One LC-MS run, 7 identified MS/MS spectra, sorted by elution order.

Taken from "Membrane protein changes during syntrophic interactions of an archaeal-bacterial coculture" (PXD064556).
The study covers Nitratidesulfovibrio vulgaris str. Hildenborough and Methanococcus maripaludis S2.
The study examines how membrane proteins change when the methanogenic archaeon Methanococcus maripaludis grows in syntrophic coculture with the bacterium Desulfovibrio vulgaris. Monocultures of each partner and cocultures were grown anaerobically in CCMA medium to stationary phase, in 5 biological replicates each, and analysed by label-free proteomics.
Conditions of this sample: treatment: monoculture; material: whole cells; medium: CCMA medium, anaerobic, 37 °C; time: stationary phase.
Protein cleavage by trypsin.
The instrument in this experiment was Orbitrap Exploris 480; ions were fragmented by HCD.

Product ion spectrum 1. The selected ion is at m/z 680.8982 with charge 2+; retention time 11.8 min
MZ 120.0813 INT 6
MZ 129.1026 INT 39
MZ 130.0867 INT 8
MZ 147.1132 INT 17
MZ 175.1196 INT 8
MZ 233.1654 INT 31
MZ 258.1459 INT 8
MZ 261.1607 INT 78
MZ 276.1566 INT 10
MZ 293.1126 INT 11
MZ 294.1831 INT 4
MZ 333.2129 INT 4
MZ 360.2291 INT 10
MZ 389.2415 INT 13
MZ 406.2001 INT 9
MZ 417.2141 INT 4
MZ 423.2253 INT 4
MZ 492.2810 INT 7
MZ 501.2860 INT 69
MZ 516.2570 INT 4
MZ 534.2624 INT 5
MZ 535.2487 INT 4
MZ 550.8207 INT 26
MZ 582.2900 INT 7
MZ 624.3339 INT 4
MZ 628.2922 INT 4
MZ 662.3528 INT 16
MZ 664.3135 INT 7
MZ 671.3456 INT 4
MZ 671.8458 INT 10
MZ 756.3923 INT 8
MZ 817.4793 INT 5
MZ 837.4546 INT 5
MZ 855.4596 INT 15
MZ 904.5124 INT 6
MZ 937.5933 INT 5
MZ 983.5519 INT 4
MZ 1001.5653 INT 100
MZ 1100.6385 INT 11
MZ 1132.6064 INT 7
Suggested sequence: IFVPSGKEEKVK, strong
Formula: C63H105N15O18 | Explained intensity: 72% | Observed mass: 1359.782 Da
Fragment annotation: y1 147.1132 | y7 817.4793 | y8 904.5124 | y9 1001.5653 | y9^2 501.2860 | y10 1100.6385 | y10^2 550.8207 | b2 261.1607 | b3 360.2291 | y1-H2O 129.1026 | y1-NH3 130.0867 | y9-H2O 983.5519 | y9-H2O^2 492.2810 | a2 233.1654 | KE internal 258.1459 | PSGKEE internal 628.2922 | F immonium 120.0813

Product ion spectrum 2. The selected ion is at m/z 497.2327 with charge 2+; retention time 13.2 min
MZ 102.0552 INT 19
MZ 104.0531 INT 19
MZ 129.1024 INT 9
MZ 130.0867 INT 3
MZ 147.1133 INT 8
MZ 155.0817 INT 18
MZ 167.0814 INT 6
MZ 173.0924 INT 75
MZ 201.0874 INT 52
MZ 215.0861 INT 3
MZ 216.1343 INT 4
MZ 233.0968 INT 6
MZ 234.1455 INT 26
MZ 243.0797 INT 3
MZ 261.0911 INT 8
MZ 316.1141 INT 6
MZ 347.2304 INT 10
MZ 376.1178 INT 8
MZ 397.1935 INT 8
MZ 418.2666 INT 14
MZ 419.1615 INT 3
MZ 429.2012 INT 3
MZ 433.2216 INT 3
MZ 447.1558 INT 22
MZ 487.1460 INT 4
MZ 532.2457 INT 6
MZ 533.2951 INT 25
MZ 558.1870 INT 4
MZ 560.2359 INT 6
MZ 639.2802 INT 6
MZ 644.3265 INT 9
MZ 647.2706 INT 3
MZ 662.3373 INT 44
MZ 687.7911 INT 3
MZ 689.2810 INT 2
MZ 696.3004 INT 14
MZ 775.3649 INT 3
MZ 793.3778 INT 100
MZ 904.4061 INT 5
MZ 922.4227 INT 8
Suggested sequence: AEMEDAISK, very strong
Formula: C40H68N10O17S | Explained intensity: 87% | Observed mass: 992.451 Da
Fragment annotation: y1 147.1133 | y2 234.1455 | y3 347.2304 | y4 418.2666 | y5 533.2951 | y6 662.3373 | y7 793.3778 | y7^2 397.1935 | y8 922.4227 | b2 201.0874 | y1-H2O 129.1024 | y1-NH3 130.0867 | y2-H2O 216.1343 | y6-H2O 644.3265 | y7-H2O 775.3649 | y8-H2O 904.4061 | b5-H2O 558.1870 | a2 173.0924 | EM-CO internal 233.0968 | EM-H2O internal 243.0797 | EM internal 261.0911 | EDA internal 316.1141 | MED internal 376.1178 | EDAI internal 429.2012 | MEDA internal 447.1558 | E immonium 102.0552 | M immonium 104.0531

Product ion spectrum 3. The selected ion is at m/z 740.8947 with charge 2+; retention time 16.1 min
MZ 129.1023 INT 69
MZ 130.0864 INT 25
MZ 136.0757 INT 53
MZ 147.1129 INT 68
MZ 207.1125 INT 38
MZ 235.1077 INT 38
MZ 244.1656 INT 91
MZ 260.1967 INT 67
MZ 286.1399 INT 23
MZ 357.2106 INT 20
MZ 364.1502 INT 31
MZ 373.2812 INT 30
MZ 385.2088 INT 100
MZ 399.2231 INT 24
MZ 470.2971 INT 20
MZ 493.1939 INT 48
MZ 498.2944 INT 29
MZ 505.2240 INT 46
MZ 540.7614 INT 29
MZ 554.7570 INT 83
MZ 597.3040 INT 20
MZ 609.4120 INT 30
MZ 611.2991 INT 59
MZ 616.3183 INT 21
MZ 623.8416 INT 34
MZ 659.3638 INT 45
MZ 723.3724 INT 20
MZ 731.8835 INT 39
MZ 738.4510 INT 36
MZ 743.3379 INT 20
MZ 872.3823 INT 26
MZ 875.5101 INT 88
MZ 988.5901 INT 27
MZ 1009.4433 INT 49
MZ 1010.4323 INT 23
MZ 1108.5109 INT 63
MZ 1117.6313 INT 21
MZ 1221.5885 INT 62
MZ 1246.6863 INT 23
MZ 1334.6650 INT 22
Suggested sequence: YAEEIHEHVIIK, very strong
Formula: C68H105N17O20 | Explained intensity: 75% | Observed mass: 1479.775 Da
Fragment annotation: y1 147.1129 | y2 260.1967 | y3 373.2812 | y5 609.4120 | y6 738.4510 | y7 875.5101 | y8 988.5901 | y9 1117.6313 | y10 1246.6863 | y10^2 623.8416 | y11^2 659.3638 | b2 235.1077 | b3 364.1502 | b4 493.1939 | b6 743.3379 | b7 872.3823 | b8 1009.4433 | b8^2 505.2240 | b9 1108.5109 | b9^2 554.7570 | b10 1221.5885 | b10^2 611.2991 | b11 1334.6650 | y1-H2O 129.1023 | y1-NH3 130.0864 | a2 207.1125 | parent-H2O^2 731.8835 | Y immonium 136.0757

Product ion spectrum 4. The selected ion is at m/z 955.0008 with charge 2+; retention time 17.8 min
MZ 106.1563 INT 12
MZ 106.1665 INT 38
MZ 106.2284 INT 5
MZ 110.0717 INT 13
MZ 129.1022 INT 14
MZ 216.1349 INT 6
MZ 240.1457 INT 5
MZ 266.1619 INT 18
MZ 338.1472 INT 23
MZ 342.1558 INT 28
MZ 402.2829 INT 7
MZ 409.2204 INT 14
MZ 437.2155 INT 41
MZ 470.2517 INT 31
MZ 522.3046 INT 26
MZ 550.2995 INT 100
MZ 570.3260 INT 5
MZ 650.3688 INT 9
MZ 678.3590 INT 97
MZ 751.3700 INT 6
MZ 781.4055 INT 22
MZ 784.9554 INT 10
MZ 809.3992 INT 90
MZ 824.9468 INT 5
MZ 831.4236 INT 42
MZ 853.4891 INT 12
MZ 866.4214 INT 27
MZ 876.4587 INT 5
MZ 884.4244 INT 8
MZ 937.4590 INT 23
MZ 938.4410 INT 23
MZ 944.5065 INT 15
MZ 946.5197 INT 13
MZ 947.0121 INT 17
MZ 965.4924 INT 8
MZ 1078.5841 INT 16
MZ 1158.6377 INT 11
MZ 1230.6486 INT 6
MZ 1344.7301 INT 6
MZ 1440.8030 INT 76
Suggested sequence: SKFDSSVTIIPKSEKNE, strong
Formula: C83H137N21O30 | Explained intensity: 12% | Observed mass: 1907.987 Da
Fragment annotation: y7 831.4236 | y8 944.5065 | y10 1158.6377 | y12 1344.7301 | b2 216.1349 | b7 751.3700 | b9 965.4924 | b10 1078.5841

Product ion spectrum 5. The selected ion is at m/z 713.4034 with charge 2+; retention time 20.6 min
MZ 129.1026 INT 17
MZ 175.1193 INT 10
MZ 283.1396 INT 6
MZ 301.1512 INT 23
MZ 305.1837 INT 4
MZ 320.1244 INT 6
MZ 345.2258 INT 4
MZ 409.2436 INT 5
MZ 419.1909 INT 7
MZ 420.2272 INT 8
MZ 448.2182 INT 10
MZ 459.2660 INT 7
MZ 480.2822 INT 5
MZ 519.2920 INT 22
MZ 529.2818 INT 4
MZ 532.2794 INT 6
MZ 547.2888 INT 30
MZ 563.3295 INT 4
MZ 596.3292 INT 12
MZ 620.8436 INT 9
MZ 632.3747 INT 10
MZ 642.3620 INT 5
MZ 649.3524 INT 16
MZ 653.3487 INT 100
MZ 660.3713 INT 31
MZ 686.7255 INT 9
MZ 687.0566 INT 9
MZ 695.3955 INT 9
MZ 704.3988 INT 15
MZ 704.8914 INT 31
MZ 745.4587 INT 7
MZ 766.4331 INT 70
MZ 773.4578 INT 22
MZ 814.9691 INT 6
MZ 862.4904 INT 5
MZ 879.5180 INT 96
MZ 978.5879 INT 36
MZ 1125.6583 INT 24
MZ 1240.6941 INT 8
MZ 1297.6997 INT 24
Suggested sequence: KGDFVLIGHNGIR, very strong
Formula: C64H104N20O17 | Explained intensity: 90% | Observed mass: 1424.792 Da
Fragment annotation: y1 175.1193 | y3 345.2258 | y4 459.2660 | y5 596.3292 | y6 653.3487 | y7 766.4331 | y8 879.5180 | y9 978.5879 | y10 1125.6583 | y10^2 563.3295 | y11 1240.6941 | y11^2 620.8436 | y12 1297.6997 | y12^2 649.3524 | b3 301.1512 | b4 448.2182 | b5 547.2888 | b6 660.3713 | b7 773.4578 | y8-NH3 862.4904 | b3-H2O 283.1396 | b5-H2O 529.2818 | b6-H2O 642.3620 | a4 420.2272 | a5 519.2920 | a6 632.3747 | a7 745.4587 | parent-H2O^2 704.3988 | parent-NH3^2 704.8914 | GDF internal 320.1244 | GDFV internal 419.1909

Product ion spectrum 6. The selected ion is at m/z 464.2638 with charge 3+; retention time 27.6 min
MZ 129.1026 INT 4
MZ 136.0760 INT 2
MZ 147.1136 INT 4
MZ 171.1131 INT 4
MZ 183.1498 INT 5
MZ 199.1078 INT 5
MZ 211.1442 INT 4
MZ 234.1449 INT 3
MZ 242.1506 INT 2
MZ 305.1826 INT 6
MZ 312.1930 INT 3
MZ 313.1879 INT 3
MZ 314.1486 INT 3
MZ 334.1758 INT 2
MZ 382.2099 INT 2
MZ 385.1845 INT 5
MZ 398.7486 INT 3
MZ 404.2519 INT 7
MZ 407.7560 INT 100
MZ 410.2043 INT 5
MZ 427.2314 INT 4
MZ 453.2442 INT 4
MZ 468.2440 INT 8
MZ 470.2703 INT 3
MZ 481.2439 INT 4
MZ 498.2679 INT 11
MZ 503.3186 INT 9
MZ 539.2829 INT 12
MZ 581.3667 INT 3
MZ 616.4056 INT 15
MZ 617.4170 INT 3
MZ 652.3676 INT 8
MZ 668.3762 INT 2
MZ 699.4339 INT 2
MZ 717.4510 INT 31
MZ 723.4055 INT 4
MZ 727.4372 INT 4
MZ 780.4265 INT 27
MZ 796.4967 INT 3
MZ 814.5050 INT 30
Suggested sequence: IGGAQAIGALAYGTK, very strong
Formula: C62H103N17O19 | Explained intensity: 32% | Observed mass: 1389.770 Da
Fragment annotation: y1 147.1136 | y3 305.1826 | y4 468.2440 | y5 539.2829 | y6 652.3676 | y7 723.4055 | y8 780.4265 | b2 171.1131 | b5 427.2314 | b6 498.2679 | b8 668.3762 | y1-H2O 129.1026 | b5-NH3 410.2043 | b6-NH3 481.2439 | a6 470.2703 | AIG internal 242.1506 | QAI internal 313.1879 | GGAQ internal 314.1486 | Y immonium 136.0760
Probably mixed in: IPTLVGLSK (2+, m/z 464.30): b2 211.1442 | y2 234.1449 | b3 312.1930 | y4 404.2519 | y5 503.3186 | b6 581.3667 | y6 616.4056 | y7 717.4510 | y8 814.5050

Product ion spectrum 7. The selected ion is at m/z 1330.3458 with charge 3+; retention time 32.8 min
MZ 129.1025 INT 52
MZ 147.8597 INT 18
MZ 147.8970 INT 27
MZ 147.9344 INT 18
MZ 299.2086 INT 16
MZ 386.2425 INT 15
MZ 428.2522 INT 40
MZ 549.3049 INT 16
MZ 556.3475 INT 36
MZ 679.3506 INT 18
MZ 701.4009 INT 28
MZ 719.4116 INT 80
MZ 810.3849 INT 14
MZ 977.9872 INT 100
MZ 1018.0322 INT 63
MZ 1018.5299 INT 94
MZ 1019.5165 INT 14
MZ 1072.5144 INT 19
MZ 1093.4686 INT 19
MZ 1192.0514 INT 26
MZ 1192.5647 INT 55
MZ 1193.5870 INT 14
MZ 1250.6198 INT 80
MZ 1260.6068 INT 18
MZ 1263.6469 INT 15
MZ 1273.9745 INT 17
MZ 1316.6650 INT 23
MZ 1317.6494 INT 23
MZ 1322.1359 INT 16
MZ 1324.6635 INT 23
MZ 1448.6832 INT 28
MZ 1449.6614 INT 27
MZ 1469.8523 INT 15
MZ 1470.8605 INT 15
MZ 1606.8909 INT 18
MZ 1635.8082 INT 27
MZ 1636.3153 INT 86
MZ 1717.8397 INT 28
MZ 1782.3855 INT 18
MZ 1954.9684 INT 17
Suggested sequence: AVKEKYPNAELLIHPESDPKLQETADYVMSTGGMVK, strong
Formula: C176H282N44O57S2 | Explained intensity: 63% | Observed mass: 3988.016 Da
Fragment annotation: y7 679.3506 | y8 810.3849 | y10 1072.5144 | y18 1954.9684 | y18^2 977.9872 | y23^2 1260.6068 | y30^2 1635.8082 | b3 299.2086 | b4 428.2522 | b5 556.3475 | b6 719.4116 | b13 1469.8523 | b14 1606.8909 | b18^2 1018.0322 | y1-H2O 129.1025 | b6-H2O 701.4009 | parent-NH3^3 1324.6635 | KEK internal 386.2425 | KEKY internal 549.3049 | b18^2 isotope 1018.5299 | b13 isotope 1470.8605 | y30^2 isotope 1636.3153